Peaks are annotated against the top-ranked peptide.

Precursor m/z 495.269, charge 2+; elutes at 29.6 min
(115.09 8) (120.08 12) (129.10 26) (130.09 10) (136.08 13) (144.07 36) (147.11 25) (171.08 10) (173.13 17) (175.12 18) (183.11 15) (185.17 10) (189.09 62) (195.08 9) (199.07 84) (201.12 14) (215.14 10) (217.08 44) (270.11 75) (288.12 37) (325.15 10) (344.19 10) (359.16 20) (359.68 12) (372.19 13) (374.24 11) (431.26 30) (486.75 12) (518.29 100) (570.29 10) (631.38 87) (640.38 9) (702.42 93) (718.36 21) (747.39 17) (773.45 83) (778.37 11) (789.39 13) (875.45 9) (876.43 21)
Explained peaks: 518.29 (y6); 702.42 (y8); 631.38 (y7); 199.07 (b2-H2O); 773.45 (y9); 270.11 (b3-H2O); 189.09 (a2); 217.08 (b2); 288.12 (b3); 431.26 (y5); 129.10 (y1-H2O); 147.11 (y1); 359.16 (b4); 173.13 (internal LS-CO); 183.11 (internal LS-H2O); 201.12 (internal LS); 486.75 (prec-NH3++); 374.24 (y4); 130.09 (y1-NH3)
Possible peptides: {"DTAALSGGGLK": "high"}
Molecular formula: C41H72N12O16 | Calculated monoisotopic mass: 988.5189 Da | Bond coverage: 7 of 10 | Observed mass: 988.523 Da | Stretches of unproven order: D1-T2, G8-L10

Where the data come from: Protein cleavage by trypsin. The peptides were measured on Orbitrap Fusion Lumos.